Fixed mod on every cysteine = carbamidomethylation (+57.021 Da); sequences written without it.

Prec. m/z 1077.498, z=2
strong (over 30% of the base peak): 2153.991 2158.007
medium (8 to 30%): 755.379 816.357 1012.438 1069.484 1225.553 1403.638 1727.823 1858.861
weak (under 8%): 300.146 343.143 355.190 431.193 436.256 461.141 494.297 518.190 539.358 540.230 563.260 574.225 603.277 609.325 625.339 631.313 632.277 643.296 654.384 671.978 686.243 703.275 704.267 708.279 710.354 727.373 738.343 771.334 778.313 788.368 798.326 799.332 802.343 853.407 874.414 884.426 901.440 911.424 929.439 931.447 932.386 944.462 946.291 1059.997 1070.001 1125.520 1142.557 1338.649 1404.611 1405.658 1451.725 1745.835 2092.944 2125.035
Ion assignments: 461.141 b4, 494.297 y4, 518.190 int(CDLE), 574.225 b5, 609.325 y5, 686.243 b6-NH3, 703.275 b6, 799.332 b7-NH3, 816.357 b7, 901.440 a8, 911.424 b8-H2O, 929.439 b8, 1012.438 y8, 1125.520 b10-NH3, 1142.557 b10, 1225.553 y10, 1338.649 y11, 1451.725 y12, 2153.991 prec
Matches:
1. GQCDLELINVCNEN[Deamidated]SLFK, highly likely
Explained intensity: 48%
Backbone bonds with an ion: 8 of 17
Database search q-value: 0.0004
Stretches of unproven order: G1-D4, N9-V10, C11-E13, S15-K18

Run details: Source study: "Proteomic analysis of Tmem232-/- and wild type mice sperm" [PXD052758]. Taxon: Mus musculus. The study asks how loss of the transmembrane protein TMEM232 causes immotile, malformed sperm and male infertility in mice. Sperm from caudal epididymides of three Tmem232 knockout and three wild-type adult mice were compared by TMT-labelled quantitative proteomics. Sample conditions: material: sperm from caudal epididymis; time: 8 weeks old; multiplexed genotypes: Tmem232 knockout and wild type. Digestion protease: trypsin. Data acquired on timsTOF Pro. The software merged each recognised isotope cluster into one peak at charge 1.